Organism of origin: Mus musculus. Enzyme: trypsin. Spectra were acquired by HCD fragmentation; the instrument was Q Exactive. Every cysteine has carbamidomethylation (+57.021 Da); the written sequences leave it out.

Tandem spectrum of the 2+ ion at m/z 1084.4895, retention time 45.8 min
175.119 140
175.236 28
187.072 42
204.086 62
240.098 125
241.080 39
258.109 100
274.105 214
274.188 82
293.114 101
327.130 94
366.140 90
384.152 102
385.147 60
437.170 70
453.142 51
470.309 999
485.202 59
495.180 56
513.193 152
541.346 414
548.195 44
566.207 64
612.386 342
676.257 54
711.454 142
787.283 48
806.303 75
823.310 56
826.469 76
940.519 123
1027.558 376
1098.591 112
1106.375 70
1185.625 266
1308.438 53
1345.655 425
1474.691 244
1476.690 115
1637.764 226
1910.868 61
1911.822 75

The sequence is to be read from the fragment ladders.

Precursor: m/z 1084.4895; charge: 2+; neutral mass: 2166.964 Da.

y series, reading in from the C-terminus, initial value water plus a proton (19.018):
y1 175.119: +156.101 = R
y2 274.188: +99.069 = V
y4 470.309: +196.121 = perhaps P + V (order unknown)
y5 541.346: +71.037 = A
y6 612.386: +71.040 = A
y7 711.454: +99.068 = V
y8 826.469: +115.015 = D
y9 940.519: +114.050 = N
y10 1027.558: +87.039 = S
y11 1098.591: +71.033 = A
y12 1185.625: +87.034 = S
y13 1345.655: +160.030 = C(+57.02)
y14 1474.691: +129.036 = E
y15 1637.764: +163.073 = Y
y 1910.868: +273.104 = perhaps C(+57.02) + L/I, or S + W (order unknown)
MH+ exceeds the last y ion by 257.10, corresponding to perhaps A + W, or E + Q (order unknown)

Start at 1.007 (a proton) and follow the b series from the N-terminus:
b2 258.109: +257.102 = perhaps A + W, or C(+57.02) + P, or E + Q (order unknown)
b 823.310: +565.201 = unidentified residues

Sequence with mass gaps: {257.102}{273.104}YECSASNDVAA{196.121}VR.

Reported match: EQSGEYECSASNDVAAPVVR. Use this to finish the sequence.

257.102: EQ, 257.101 by calculation
273.104: SGE, 273.096 by calculation
196.121: PV, 196.121 by calculation
The whole peptide comes to 2166.949 Da, against 2166.964 measured.

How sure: 99%
Ions assigned: y4 (470.309), y13 (1345.655), y5 (541.346), y10 (1027.558), y6 (612.386), y12 (1185.625), y14 (1474.691), y15 (1637.764), internal SGE (274.105), b5-18 (513.193), y7 (711.454), y1 (175.119), b2-18 (240.098), y9 (940.519), y11 (1098.591), b4-18 (384.152), internal EY (293.114), b2 (258.109), b3-18 (327.130), y2 (274.188), y8 (826.469), internal SGEY (437.170), y18 (1910.868), b7 (823.310), b6-18 (676.257), internal YEC (453.142), internal GE (187.072), b2-17 (241.080)